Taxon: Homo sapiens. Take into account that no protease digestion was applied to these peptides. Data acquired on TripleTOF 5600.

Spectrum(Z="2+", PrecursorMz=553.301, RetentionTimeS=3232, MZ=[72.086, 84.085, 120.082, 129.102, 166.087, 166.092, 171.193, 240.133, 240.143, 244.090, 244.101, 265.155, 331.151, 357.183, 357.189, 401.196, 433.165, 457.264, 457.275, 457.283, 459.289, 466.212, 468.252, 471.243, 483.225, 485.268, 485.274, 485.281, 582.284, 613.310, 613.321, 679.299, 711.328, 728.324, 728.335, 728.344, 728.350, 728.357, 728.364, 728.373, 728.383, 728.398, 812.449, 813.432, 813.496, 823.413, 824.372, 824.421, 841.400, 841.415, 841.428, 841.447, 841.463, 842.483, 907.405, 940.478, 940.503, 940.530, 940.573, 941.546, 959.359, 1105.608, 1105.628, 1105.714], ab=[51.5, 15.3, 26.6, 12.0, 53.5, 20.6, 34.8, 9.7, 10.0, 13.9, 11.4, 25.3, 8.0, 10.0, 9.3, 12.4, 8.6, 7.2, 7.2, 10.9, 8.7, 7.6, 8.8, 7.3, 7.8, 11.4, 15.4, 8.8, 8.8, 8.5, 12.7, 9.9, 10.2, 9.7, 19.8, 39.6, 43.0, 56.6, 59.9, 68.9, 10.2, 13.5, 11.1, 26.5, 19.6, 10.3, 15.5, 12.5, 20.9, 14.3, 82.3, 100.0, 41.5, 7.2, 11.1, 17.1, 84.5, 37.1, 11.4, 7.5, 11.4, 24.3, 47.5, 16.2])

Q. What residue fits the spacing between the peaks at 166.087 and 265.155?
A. Subtraction gives 99.068, which matches the residue mass of valine (V) (99.068).

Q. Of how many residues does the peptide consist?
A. 9 residues long.

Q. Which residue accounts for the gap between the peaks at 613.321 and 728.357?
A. Peak-to-peak difference 115.036; matches aspartate (D), residue mass 115.027.

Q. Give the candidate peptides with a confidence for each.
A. KENIQDLVF - very strong

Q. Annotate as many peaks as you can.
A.
841.447 → b(7)
940.503 → b(8)
728.357 → b(6)
166.087 → y(1)
120.082 → imm F
265.155 → y(2)
485.274 → b(4)
613.321 → b(5)
824.421 → b(7)-NH3
711.328 → b(6)-NH3
357.183 → ENI internal
240.133 → b(2)-H2O
468.252 → b(4)-NH3
457.275 → a(4)

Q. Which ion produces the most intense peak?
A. For m/z 841.447, the assignment is b(7): the first 7 residues (KENIQDL), charge 1+.

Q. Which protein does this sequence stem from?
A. Mediator of RNA polymerase II transcription subunit 14 (MED14, O60244), residues 592 to 600.

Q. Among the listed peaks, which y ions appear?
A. y1 and y2.